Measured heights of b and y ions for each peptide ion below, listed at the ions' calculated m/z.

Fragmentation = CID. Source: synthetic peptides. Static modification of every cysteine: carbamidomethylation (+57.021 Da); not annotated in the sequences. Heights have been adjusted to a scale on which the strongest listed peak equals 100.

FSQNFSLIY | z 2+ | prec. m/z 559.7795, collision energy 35
182.081[46%] [y1]
235.108[2%] [b2]
295.165[20%] [y2]
363.166[2%] [b3]
408.249[13%] [y3]
477.209[18%] [b4]
495.281[76%] [y4]
624.278[73%] [b5]
642.350[4%] [y5]
711.310[17%] [b6]
756.393[2%] [y6]
824.394[34%] [b7]
884.451[1%] [y7]
937.478[100%] [b8]
971.483[1%] [y8]

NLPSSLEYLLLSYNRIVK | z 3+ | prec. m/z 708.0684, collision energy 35
228.134[2%] [b2]
246.181[1%] [y2]
258.187[1%] [y4++]
315.208[1%] [y5++]
325.187[1%] [b3]
412.219[1%] [b4]
496.798[1%] [y8++]
499.251[1%] [b5]
515.366[1%] [y4]
553.340[1%] [y9++]
612.335[1%] [b6]
629.409[1%] [y5]
691.414[1%] [y11++]
755.935[1%] [y12++]
792.473[1%] [y6]
812.477[1%] [y13++]
855.993[1%] [y14++]
879.505[1%] [y7]
882.470[1%] [b15++]
899.509[1%] [y15++]
939.012[1%] [b16++]
948.035[100%] [y16++]
988.546[1%] [b17++]
992.589[1%] [y8]
1004.578[1%] [y17++]
1017.525[1%] [b9]
1130.609[1%] [b10]
1218.757[1%] [y10]
1623.947[1%] [y13]

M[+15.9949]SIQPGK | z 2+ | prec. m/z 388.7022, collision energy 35
147.113[6%] [y1]
204.134[1%] [y2]
215.126[1%] [y4++]
235.075[33%] [b2]
271.668[1%] [y5++]
301.187[1%] [y3]
315.184[1%] [y6++]
348.159[1%] [b3]
429.246[1%] [y4]
476.217[1%] [b4]
542.330[100%] [y5]
573.270[1%] [b5]
629.362[1%] [y6]
630.292[5%] [b6]